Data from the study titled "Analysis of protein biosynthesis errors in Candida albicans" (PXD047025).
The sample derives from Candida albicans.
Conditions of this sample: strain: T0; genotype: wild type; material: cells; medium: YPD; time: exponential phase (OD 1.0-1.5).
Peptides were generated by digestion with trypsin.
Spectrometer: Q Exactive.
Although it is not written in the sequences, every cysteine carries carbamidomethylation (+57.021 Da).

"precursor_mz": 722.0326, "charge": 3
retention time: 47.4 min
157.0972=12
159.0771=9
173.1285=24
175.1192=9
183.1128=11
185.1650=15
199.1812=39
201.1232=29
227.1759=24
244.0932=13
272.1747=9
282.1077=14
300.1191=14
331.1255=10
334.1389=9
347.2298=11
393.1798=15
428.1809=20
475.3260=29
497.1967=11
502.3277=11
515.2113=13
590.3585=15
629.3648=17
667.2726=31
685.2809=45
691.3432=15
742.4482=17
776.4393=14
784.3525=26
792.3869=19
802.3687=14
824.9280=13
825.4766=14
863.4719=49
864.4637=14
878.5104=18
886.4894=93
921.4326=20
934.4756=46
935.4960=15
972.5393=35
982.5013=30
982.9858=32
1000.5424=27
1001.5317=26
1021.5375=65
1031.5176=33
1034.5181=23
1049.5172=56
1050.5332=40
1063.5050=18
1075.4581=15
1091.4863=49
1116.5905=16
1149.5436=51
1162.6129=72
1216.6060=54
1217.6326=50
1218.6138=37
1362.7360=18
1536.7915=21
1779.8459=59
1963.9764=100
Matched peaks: 1963.98: y18+, 1162.61: y10+, 1779.85: y16+, 1049.52: y9+, 863.47: y7+, 1031.52: y9-H2O+, 982.50: y18++, 201.12: b2+, 475.33: y4+, 784.35: b8-H2O+, 173.13: a2+, 1536.79: y14+, 428.18: internal PSDQ, 1362.74: y12+, 590.36: y5+, 802.37: b8+, 776.44: y6+, 282.11: internal PSD-H2O, 300.12: internal PSD, 515.21: internal PSDQS, 183.11: b2-H2O+, 347.23: y3+, 331.13: internal SDQ
Potential peptides:
1. ISPSDQSSTVIS(fo)ASWDKTVK - 0.85
Mods: formylation on S12 | Monoisotopic mass: 2163.0695 Da | Precursor mass error: +3.0 ppm | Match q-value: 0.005 | Species: Candida albicans